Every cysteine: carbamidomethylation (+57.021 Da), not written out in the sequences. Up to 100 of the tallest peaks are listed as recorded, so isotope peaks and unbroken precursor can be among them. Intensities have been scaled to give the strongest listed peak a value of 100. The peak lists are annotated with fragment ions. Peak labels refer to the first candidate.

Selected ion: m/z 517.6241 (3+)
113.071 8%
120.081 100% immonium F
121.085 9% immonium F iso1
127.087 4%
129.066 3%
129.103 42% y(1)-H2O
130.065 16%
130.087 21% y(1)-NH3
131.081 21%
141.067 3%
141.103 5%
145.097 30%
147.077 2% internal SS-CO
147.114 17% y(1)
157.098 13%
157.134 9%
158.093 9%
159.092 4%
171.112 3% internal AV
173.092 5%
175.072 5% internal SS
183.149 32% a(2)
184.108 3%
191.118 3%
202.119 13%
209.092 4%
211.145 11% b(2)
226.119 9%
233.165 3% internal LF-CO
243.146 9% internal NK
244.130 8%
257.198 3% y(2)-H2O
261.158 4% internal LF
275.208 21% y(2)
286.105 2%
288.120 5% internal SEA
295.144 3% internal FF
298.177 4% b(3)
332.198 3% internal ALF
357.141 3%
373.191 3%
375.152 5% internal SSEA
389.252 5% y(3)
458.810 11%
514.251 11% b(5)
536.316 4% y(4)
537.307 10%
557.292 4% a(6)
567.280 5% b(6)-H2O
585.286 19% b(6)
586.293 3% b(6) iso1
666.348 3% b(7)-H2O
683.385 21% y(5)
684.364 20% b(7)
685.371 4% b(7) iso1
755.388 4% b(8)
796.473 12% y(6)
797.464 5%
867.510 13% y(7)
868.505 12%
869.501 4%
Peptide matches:
* PLSSEAVALFFNKK (prob. 0.99)
Elemental formula: C73H115N17O20
Matched intensity: 67%
Backbone bonds with an ion: 11 of 13
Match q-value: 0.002
Source protein: Scleritin (I1VRM5)
Position in protein: 44-57

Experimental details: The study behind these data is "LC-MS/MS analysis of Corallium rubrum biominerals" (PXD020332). The sample under study is from Corallium rubrum. Sample conditions: material: sclerites; extract: insoluble organic matrix (acetic acid insoluble); setting: aquarium-cultured colonies, 18 °C seawater. The peptides result from digestion with trypsin. Instrument = Q Exactive HF.